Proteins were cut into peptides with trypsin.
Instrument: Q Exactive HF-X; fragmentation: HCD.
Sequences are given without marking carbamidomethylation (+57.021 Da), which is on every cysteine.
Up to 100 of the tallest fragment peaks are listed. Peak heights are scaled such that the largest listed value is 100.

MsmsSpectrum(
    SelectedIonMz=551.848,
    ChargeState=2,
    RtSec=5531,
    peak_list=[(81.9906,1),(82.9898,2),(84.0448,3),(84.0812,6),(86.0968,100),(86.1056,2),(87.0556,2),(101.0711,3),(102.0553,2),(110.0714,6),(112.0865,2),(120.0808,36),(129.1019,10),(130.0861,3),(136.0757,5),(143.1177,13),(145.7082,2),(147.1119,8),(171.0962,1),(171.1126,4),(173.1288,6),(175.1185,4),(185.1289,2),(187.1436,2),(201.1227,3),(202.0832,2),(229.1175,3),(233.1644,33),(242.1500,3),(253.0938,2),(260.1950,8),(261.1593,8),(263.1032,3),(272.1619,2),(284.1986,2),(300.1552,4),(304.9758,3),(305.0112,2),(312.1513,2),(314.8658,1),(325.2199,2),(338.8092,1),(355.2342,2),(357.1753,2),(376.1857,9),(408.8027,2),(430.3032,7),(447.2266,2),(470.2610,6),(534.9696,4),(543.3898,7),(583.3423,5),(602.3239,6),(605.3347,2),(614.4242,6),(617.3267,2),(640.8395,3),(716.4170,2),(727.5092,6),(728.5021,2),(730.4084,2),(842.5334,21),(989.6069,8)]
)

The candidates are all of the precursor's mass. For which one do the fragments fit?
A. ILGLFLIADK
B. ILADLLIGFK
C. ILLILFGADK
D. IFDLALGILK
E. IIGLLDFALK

D (IFDLALGILK). Ion types: b and y; matched: 3 for A, 2 for B, 2 for C, 11 for D and 4 for E.

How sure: confident
Ion assignments:
y1: 147.11
y2: 260.20
y4: 430.30
y5: 543.39
y6: 614.42
y7: 727.51
y8: 842.53
y9: 989.61
b2: 261.16
b3: 376.19
b7: 730.41
y1-H2O: 129.10
y1-NH3: 130.09
a2: 233.16
int(LG-CO): 143.12
int(LG): 171.11
int(LA): 185.13
int(DL-CO): 201.12
int(DL): 229.12
int(ALG): 242.15
int(FD): 263.10
int(LGI): 284.20
int(DLA): 300.16
int(LALG): 355.23
int(FDLA): 447.23
K-NH3 immonium: 84.08
L/I immonium: 86.10
F immonium: 120.08